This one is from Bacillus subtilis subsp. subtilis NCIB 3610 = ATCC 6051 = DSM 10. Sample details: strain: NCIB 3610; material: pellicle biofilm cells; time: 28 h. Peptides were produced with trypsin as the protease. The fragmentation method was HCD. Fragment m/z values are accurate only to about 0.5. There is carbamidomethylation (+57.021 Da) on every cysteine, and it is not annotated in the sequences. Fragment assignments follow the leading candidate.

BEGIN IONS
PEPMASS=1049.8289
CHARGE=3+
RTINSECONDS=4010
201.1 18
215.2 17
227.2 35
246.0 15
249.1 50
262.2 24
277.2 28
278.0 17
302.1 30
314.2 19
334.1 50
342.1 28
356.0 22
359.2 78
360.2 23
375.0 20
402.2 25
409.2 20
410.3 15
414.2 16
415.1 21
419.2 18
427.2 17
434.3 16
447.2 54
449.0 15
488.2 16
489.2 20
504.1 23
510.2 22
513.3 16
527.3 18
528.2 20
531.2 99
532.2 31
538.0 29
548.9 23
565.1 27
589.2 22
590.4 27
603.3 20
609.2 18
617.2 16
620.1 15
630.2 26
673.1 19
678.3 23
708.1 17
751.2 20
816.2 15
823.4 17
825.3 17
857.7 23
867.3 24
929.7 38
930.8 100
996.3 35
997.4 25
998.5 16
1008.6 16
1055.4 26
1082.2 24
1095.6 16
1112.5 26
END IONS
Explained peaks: 262.2 is y2 +DK; 359.2 is y3 +P; 488.2 is y4 +E; 673.1 is y6 +NA; 867.3 is y8 +GH; 434.3 is y8 2+; 996.3 is y9 +E; 1095.6 is y10 +V; 678.3 is y12 2+ +IF; 929.7 is y17 2+; 277.2 is b2 +YI; 334.1 is b3 +G; 447.2 is b4 +I; 249.1 is a2; 419.2 is a4; 360.2 is y3 isotope; 997.4 is y9 isotope
Sequence: YIGIMM[Oxidation]NFFGVPSFDGIFVEGHNAEPDK
How sure: 0.65
Next best: YIGIM[Oxidation]MNFFGVPSFDGIFVEGHNAEPDK, probability 0.25
Protein match: FMN-dependent NADH:quinone oxidoreductase 2 (azoR2, O32224)
Species: Bacillus subtilis
Neutral mass: 3146.465 Da